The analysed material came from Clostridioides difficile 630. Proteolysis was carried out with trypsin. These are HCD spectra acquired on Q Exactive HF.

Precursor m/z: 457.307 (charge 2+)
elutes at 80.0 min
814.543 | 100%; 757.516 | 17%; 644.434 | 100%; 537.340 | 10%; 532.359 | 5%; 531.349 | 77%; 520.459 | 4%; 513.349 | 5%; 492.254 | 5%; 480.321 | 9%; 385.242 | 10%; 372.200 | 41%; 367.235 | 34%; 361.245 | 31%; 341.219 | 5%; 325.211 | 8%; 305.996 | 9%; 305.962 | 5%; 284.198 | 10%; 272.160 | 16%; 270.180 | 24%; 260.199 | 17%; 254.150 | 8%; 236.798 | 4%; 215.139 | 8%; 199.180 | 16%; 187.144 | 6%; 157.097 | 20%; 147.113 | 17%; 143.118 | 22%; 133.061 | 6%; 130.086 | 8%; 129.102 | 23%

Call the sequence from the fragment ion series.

The precursor at m/z 457.307, charge 2+, has a neutral mass of 912.599 Da.

Beginning at water plus a proton (19.018), read the y ions from the C-terminus:
y1 147.113: +128.095 = K
y2 260.199: +113.086 = L/I
y3 361.245: +101.046 = T
y5 531.349: +170.104 = a gap that fits A + V, or G + L/I (order open)
y6 644.434: +113.085 = L/I
y7 757.516: +113.082 = L/I
y8 814.543: +57.027 = G
MH+ - last y ion: 99.06 = V

b series, read from the N-terminus, starting from a proton (1.007):
b ion 157.097: +156.090 = a gap that fits R, or G + V (order open)
b ion 270.180: +113.083 = L/I

Reading, N- to C-terminus: VGLL<gap 170.104>TLK (unresolved stretches are given as masses). Mass does not tell L from I, so L stands for either.

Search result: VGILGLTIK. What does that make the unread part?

- GL: calculated 170.106, observed 170.104
The whole peptide comes to 912.601 Da, against 912.599 measured.

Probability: 0.99
Marked peaks: 644.434: y6; 814.543: y8; 531.349: y5; 361.245: y3; 270.180: b3; 129.102: a2; 157.097: b2; 757.516: y7; 147.113: y1; 260.199: y2; 272.160: int GLT; 284.198: int GIL; 385.242: int LGLT; 254.150: int GLT-H2O; 215.139: int LT; 130.086: y1-NH3; 187.144: int LT-CO; 341.219: int GILG